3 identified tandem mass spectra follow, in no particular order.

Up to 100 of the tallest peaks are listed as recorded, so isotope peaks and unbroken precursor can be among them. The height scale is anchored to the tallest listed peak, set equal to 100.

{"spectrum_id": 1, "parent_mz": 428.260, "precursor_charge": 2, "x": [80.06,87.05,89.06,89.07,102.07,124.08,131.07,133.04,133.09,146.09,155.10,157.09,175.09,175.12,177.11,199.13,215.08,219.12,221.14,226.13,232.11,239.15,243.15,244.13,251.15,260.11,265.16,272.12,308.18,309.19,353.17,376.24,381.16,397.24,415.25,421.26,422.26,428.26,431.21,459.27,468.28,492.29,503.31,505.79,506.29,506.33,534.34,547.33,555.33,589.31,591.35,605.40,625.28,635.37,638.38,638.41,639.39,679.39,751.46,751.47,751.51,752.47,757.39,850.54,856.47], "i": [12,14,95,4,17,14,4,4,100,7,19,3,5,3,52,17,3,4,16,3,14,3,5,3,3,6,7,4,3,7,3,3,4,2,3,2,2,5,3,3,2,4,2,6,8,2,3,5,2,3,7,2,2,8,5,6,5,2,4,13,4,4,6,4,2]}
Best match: AVHLLFR [90%]
Labelled peaks:
y(1) 175.12
b(3) 308.18
b(4) 421.26
precursor++ 428.26
b(5) 534.34

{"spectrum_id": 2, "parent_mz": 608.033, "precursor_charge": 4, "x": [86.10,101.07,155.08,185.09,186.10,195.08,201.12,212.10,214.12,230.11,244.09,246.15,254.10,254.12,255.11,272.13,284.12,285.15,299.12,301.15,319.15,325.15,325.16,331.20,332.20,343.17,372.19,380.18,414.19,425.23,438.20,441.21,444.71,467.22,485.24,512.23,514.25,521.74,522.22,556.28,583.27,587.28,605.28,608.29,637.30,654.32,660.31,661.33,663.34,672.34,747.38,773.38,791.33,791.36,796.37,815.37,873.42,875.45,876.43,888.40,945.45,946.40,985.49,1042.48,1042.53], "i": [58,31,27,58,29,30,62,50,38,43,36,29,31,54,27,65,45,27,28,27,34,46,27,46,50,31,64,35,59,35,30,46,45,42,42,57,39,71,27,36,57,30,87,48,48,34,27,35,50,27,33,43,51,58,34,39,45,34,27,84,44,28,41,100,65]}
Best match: [Acetyl]-AASAAAASAAAASAASGSPGPGEGSAGGEK [90%]
Labelled peaks:
b(2) 185.09
GEG internal 244.09
b(3)-H2O 254.12
b(3) 272.13
PGE internal 284.12
ASAA internal 301.15
b(4)-H2O 325.15
y(4)-H2O 372.19
PGPGE internal 438.20
y(10)++ 444.71
b(6)-H2O 467.22
b(6) 485.24
y(12)++ 521.74
b(7) 556.28
y(7)-H2O 587.28
y(7) 605.28
y(15)++ 637.30
y(9) 791.36
y(10) 888.40
y(12) 1042.48

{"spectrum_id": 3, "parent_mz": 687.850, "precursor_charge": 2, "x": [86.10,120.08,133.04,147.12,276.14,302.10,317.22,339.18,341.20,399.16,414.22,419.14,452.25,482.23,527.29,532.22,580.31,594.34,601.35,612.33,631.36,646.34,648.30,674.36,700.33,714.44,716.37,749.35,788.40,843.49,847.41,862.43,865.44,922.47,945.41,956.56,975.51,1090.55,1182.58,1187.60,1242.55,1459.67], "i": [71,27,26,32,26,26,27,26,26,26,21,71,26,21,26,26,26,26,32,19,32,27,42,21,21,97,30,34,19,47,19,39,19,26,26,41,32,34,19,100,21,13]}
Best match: [Gln->pyro-Glu]-QFC[Carbamidomethyl]LELNGLAVK [90%]
Labelled peaks:
imm(F) 120.08
imm(C(cam)) 133.04
y(3) 317.22
b(3) 419.14
b(4) 532.22
y(6) 601.35
y(7) 714.44
y(8) 843.49
b(8) 945.41
y(9) 956.56

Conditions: This sample is of Homo sapiens origin. One-shot shotgun proteome profiling of a human induced pluripotent stem cell line without prefractionation, using a long monolithic silica C18 capillary column and a long gradient. Measurements were made in triplicate to build a customised protein database. The proteins were cleaved with trypsin. Instrument = TripleTOF 5600.